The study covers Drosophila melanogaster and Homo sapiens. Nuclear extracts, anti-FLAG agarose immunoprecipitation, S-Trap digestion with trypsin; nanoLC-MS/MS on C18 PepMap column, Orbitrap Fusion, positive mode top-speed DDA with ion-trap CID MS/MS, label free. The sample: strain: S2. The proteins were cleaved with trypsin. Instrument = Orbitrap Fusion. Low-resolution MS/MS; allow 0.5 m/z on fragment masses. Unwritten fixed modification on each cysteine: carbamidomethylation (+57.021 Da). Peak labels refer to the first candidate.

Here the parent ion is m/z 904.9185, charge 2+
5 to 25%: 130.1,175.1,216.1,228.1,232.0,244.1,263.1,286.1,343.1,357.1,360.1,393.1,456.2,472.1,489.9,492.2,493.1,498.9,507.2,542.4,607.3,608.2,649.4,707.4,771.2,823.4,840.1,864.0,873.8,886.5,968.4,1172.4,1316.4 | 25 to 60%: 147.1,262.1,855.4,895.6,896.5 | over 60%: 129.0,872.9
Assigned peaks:
mz,ion
175.1,y1
228.1,b2
232.0,y2
343.1,y3-NH3
357.1,b3
360.1,y3
472.1,b4
507.2,y4
608.2,y5
771.2,y6
855.4,y14^2+
895.6,prec-H2O^2+
Proposed sequence: VKEDTGFNM[Oxidation]YTFQGR 0.99
Elemental formula: C79H117N21O26S
Calculated mass: 1807.8199 Da
Cleavages seen: 10 of 14
From protein: Eukaryotic translation initiation factor 3 subunit B (eIF3b, Q0E940)
Precursor neutral mass: 1807.822 Da